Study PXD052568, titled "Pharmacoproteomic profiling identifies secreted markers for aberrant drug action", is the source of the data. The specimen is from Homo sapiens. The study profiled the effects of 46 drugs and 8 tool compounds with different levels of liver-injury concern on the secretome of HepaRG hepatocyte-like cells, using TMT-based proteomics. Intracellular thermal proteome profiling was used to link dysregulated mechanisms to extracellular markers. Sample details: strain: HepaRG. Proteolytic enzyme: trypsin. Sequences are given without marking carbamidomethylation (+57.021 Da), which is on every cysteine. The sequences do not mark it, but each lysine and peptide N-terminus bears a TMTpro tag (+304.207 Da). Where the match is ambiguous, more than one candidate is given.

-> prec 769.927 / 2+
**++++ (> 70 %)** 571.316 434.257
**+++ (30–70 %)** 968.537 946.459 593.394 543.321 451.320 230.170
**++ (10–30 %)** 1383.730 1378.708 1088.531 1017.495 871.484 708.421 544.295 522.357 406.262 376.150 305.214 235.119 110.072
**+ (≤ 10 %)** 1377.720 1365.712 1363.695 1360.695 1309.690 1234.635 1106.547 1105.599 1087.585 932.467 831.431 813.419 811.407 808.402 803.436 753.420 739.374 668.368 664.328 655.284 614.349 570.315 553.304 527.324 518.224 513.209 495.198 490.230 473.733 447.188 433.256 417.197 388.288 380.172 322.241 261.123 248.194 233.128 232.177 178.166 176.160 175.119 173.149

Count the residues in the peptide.
Peptide length = 8 residues.

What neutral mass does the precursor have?
That works out to 1537.839 Da: (m/z − 1.00728) × 2.

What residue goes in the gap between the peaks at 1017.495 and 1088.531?
They sit 71.036 apart, and that matches alanine (A) (residue mass 71.037).

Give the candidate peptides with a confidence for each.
{"EHPYDAAK": "near certain, 99%"}

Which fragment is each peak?
451.320 = y1, 522.357 = y2, 593.394 = y3, 708.421 = y4, 871.484 = y5, 968.537 = y6, 1105.599 = y7, 553.304 = y7^2+, 434.257 = b1, 571.316 = b2, 668.368 = b3, 831.431 = b4, 946.459 = b5, 473.733 = b5^2+, 1017.495 = b6, 1088.531 = b7, 1087.585 = y7-18, 544.295 = y7-18^2+, 813.419 = b4-18, 406.262 = a1, 543.321 = a2, 803.436 = a4, 233.128 = internal PY-28, 235.119 = internal HP, 261.123 = internal PY, 376.150 = internal PYD, 447.188 = internal PYDA, 513.209 = internal HPYD, 518.224 = internal PYDAA, 110.072 = Imm-H, 305.214 = whole tag

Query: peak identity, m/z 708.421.
What appears at m/z 708.421 is y4, namely the last 4 residues (DAAK), charge 1+.

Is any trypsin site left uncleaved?
No missed sites.

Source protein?
V-type proton ATPase subunit F (ATP6V1F, Q16864), residues 95 to 102.

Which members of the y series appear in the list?
y1, y2, y3, y4, y5, y6 and y7.